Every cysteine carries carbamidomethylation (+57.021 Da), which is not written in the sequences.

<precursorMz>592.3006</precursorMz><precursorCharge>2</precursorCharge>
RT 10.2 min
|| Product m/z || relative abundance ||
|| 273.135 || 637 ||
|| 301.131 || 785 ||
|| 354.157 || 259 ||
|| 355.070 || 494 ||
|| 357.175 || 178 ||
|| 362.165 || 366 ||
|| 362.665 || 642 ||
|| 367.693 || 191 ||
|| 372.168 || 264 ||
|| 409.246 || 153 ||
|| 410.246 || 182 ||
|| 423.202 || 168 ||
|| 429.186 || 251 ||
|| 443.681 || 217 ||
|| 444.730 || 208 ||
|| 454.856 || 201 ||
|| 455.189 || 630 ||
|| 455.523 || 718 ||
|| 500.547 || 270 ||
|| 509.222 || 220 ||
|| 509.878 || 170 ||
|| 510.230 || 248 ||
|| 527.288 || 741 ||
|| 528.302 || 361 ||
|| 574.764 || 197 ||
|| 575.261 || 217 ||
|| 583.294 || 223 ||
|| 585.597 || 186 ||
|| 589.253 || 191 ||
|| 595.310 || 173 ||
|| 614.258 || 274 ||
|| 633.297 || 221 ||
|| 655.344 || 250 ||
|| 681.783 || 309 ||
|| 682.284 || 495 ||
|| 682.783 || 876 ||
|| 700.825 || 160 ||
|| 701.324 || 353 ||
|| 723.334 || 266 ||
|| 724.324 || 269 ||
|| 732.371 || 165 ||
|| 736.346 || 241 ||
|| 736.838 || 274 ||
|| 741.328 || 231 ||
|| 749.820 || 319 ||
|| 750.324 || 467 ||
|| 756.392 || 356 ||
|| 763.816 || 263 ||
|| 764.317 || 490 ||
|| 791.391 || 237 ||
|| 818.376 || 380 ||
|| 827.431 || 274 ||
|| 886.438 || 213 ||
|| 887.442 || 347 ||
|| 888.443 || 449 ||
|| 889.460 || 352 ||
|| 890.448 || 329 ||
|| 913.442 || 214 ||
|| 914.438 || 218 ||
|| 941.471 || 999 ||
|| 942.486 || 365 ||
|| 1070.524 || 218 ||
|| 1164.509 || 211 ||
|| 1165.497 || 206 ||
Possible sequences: {"LENATQPDAPK": "near certain, 99%"}
Formula: C50H82N14O19
Intensity explained: 15%
Backbone bonds with an ion: 6 of 10
Protein: Pyruvate dehydrogenase complex, E1 component, pyruvate dehydrogenase, beta subunit (pdhB, Q1D8Y7)
Precursor neutral mass: 1182.587 Da
Peptide ends: one end was not made by the enzyme
Interpreted peaks:
357.175,b3
527.288,y5
583.294,precursor-18^2+
655.344,y6
756.392,y7
827.431,y8
941.471,y9
1070.524,y10

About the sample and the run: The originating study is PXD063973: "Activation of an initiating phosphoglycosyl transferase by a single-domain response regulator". Sample origin: Myxococcus xanthus DK 1622. Recorded for this sample: strain: DK1622 background; material: cells. Protein cleavage by trypsin. Instrument: Orbitrap Exploris 480, HCD.